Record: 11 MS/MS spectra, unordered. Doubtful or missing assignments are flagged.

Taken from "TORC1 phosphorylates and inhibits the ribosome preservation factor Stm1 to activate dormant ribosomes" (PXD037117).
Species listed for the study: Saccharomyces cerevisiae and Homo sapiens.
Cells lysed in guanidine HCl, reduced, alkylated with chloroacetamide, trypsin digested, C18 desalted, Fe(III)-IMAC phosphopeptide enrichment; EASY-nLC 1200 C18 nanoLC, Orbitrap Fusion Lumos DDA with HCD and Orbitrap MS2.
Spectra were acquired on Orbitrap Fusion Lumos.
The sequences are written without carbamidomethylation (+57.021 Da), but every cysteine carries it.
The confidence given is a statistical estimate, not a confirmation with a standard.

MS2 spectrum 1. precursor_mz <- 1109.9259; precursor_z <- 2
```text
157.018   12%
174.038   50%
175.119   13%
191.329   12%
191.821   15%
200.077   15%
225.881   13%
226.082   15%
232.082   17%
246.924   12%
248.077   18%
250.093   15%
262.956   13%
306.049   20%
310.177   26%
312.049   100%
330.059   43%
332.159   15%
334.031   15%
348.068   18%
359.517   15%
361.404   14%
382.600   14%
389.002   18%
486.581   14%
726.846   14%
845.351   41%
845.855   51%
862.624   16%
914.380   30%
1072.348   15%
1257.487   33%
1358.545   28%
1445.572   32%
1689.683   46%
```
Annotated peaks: no assignments
Interpretation: unassigned
Measured neutral mass: 2217.837 Da

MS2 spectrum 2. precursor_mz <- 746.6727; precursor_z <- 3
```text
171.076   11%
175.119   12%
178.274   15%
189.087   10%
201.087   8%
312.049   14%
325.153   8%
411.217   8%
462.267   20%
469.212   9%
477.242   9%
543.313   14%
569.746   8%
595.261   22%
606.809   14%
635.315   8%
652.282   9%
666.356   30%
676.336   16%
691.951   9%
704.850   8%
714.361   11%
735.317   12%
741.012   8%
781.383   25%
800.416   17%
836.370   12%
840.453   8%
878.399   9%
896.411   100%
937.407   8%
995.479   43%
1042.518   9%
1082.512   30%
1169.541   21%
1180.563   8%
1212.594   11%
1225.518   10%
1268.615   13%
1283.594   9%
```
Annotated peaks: 175.119 [y_1 +R], 462.267 [y_4 +SSI], 666.356 [y_6 +GF], 781.383 [y_7 +D], 896.411 [y_8 +D], 995.479 [y_9 +V], 1082.512 [y_10 +S], 1169.541 [y_11 +S], 1283.594 [y_12 +N], 595.261 [b_5], 652.282 [b_6 +G], 878.399 [y_8-H2O], 735.317 [b_7-H2O], 836.370 [b_8-H2O], 937.407 [b_9-H2O], 469.212 [b_9-H2O 2+], 569.746 [b_11-H2O 2+], 1225.518 [b_12-H2O]
Interpretation: RAS[+79.9663]TVGTTTNSSVDDGFSSIR
Certainty: favoured
Could also be: RAST[+79.9663]VGTTTNSSVDDGFSSIR (outside chance)
The peaks do not settle the modification site.
Measured neutral mass: 2236.996 Da

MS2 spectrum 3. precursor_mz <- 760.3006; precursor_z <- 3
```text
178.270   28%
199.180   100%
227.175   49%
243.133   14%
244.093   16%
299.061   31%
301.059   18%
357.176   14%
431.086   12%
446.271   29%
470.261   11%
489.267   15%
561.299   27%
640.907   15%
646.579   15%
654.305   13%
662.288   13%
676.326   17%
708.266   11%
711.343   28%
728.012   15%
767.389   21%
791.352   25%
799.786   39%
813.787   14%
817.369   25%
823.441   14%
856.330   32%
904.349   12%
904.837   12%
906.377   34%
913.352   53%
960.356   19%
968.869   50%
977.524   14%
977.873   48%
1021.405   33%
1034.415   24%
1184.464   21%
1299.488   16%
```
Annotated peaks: 446.271 [y_4], 561.299 [y_5 +D], 676.326 [y_6 +D], 791.352 [y_7 +D], 906.377 [y_8 +D], 1021.405 [y_9 +D], 1184.464 [y_10 +Y], 1299.488 [y_11 +D], 227.175 [b_2 +IL], 470.261 [b_4 +EN], 799.786 [y_14-H3PO4 2+], 856.330 [y_15-H3PO4 2+], 913.352 [y_16-H3PO4 2+], 977.873 [y_17-H3PO4 2+], 1034.415 [y_18-H3PO4 2+], 767.389 [b_7-H3PO4], 199.180 [a_2], 243.133 [int. LE], 244.093 [int. EN], 357.176 [int. LEN]
Interpretation: ILENIS[+79.9663]DDDYDDDDDGNKK
Certainty: secure
Elemental formula: C89H136N23O45P | Monoisotopic mass: 2277.8798 Da | Precursor error: +0.1 ppm | Explained intensity: 62% | Bond coverage: 10 of 18 | Measured neutral mass: 2277.880 Da

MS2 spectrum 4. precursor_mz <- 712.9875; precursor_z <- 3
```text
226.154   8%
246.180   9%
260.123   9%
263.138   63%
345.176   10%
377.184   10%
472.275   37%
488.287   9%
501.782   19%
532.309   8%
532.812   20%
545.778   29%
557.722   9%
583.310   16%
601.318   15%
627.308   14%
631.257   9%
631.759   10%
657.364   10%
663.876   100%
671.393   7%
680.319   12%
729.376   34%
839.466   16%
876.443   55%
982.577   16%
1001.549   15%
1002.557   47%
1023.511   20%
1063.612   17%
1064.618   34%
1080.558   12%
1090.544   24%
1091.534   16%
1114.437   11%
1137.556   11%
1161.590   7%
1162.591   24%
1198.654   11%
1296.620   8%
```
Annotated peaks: no assignments
Interpretation: not identified
Measured neutral mass: 2135.941 Da

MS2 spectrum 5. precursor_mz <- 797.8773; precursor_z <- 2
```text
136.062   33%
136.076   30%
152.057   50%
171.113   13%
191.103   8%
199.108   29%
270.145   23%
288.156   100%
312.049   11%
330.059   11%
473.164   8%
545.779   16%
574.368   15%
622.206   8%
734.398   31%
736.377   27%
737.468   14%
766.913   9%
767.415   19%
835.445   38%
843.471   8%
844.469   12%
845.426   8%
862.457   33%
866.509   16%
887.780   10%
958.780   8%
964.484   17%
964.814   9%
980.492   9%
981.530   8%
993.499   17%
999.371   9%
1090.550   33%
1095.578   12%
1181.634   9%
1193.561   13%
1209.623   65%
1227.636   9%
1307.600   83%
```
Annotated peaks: 191.103 [y_2 +TA], 288.156 [y_3 +P], 736.377 [b_6], 835.445 [b_7 +V], 964.484 [b_8 +E], 1193.561 [b_11 +DGG], 1307.600 [b_12 +N], 270.145 [y_3-H2O], 737.468 [b_7-H3PO4], 866.509 [b_8-H3PO4], 981.530 [b_9-H3PO4], 1095.578 [b_11-H3PO4], 1209.623 [b_12-H3PO4], 171.113 [int. PT-CO], 199.108 [int. PT]
Interpretation: RVSS[+79.9663]LLVEDGGNPTA
Certainty: uncertain
Could also be: RVS[+79.9663]SLLVEDGGNPTA (uncertain)
The peaks do not settle the modification site.
Measured neutral mass: 1593.740 Da

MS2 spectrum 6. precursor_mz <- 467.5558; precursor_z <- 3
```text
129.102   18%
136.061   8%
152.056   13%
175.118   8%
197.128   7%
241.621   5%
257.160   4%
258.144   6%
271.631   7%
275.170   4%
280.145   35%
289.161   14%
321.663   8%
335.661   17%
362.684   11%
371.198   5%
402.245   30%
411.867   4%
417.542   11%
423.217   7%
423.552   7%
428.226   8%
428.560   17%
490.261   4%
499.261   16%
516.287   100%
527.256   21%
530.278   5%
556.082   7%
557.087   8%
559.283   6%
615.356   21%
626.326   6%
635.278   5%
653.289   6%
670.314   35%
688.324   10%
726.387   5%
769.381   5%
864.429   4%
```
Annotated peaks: no assignments
Interpretation: no confident match
Measured neutral mass: 1399.646 Da

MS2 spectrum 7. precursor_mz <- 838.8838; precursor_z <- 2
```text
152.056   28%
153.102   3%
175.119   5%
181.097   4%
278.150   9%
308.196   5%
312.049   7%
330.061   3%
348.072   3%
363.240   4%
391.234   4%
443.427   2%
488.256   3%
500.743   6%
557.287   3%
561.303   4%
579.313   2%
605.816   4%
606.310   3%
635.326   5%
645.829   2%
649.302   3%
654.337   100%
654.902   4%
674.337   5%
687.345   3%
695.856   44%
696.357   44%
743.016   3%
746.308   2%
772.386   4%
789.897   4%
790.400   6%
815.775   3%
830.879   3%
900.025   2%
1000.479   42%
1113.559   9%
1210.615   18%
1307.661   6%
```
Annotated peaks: 175.119 [y_1 +R], 488.256 [y_4 +NAQ], 635.326 [y_5 +F], 772.386 [y_6 +H], 1000.479 [y_8 +PM], 500.743 [y_8 2+], 1113.559 [y_9 +L], 557.287 [y_9 2+], 1210.615 [y_10 +P], 605.816 [y_10 2+], 1307.661 [y_11 +P], 654.337 [y_11 2+], 645.829 [y_11-NH3 2+], 695.856 [y_12-H3PO4 2+], 579.313 [b_6-H3PO4], 789.897 [precursor-H3PO4 2+], 308.196 [int. PPL], 606.310 [y_10 2+ iso1], 696.357 [y_12-H3PO4 2+ iso1], 790.400 [precursor-H3PO4 2+ iso1]
Interpretation: TST[+79.9663]PPLPMHFNAQR
Certainty: probable
Could also be: T[+79.9663]STPPLPMHFNAQR (outside chance); TS[+79.9663]TPPLPMHFNAQR (outside chance)
The peaks do not settle the modification site.
Elemental formula: C70H110N21O23PS | Monoisotopic mass: 1675.7542 Da | Precursor error: -0.7 ppm | Explained intensity: 76% | Bond coverage: 8 of 13 | Measured neutral mass: 1675.753 Da

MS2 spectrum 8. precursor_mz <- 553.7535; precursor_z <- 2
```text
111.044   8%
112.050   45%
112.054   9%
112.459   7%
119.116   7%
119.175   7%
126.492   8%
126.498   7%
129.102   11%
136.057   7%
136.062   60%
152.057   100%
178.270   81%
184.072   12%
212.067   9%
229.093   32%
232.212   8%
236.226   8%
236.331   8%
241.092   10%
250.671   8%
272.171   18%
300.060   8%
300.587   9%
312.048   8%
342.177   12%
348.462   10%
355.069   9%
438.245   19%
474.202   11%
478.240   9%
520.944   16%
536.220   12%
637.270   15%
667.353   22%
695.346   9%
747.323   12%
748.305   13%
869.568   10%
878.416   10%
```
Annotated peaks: 272.171 [y_2 +PR], 536.220 [y_4 +PS[+79.9663]], 637.270 [y_5 +T], 878.416 [y_7 +LQ], 229.093 [b_2 +NN], 342.177 [b_3 +L], 438.245 [y_4-H3PO4], 667.353 [y_6-H3PO4], 747.323 [y_6-H2O], 748.305 [y_6-NH3], 212.067 [b_2-NH3]
Interpretation: NNLQTPS[+79.9663]PR
Certainty: secure
Elemental formula: C42H72N15O18P | Monoisotopic mass: 1105.4917 Da | Precursor error: +0.6 ppm | Explained intensity: 25% | Bond coverage: 5 of 8 | Measured neutral mass: 1105.492 Da

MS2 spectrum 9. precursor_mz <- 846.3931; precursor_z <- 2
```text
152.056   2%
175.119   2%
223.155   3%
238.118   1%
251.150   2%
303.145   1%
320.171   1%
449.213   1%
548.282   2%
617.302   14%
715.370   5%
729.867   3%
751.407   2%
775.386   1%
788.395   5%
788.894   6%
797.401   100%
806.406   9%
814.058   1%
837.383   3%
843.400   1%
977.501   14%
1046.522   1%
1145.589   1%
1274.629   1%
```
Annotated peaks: no assignments
Interpretation: none found
Measured neutral mass: 1690.772 Da

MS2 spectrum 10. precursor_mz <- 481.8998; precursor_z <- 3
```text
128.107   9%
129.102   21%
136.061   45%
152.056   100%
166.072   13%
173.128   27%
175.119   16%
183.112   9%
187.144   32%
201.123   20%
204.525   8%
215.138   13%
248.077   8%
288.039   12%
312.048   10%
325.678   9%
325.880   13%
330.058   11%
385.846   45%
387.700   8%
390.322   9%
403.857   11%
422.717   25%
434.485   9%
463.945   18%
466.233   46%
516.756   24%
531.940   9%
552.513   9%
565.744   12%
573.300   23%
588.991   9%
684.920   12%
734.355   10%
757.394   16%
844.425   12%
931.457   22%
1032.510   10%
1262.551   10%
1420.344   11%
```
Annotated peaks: 175.119 [y_1 +R], 565.744 [y_10 2+], 201.123 [b_2 +VT], 757.394 [y_7-H3PO4], 844.425 [y_8-H3PO4], 422.717 [y_8-H3PO4 2+], 931.457 [y_9-H3PO4], 466.233 [y_9-H3PO4 2+], 1032.510 [y_10-H3PO4], 516.756 [y_10-H3PO4 2+], 573.300 [y_11-H3PO4 2+], 183.112 [b_2-H2O], 173.128 [a_2]
Interpretation: VTLTSSGS[+79.9663]DNVKR
Certainty: probable
Could also be: VTLTSS[+79.9663]GSDNVKR (outside chance)
The peaks do not settle the modification site.
Elemental formula: C55H99N18O25P | Monoisotopic mass: 1442.6766 Da | Precursor error: +0.6 ppm | Explained intensity: 36% | Bond coverage: 3 of 12 | Measured neutral mass: 1442.678 Da

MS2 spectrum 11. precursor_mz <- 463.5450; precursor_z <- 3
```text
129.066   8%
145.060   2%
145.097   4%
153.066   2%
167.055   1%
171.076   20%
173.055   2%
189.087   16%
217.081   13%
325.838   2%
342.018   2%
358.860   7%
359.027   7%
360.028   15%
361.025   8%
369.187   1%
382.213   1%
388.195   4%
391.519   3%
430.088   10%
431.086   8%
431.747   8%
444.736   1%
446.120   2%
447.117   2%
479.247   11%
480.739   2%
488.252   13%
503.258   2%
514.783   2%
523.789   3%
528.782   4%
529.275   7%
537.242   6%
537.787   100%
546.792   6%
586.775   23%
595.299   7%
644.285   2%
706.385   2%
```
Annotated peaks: no assignments
Interpretation: no reliable match
Measured neutral mass: 1387.613 Da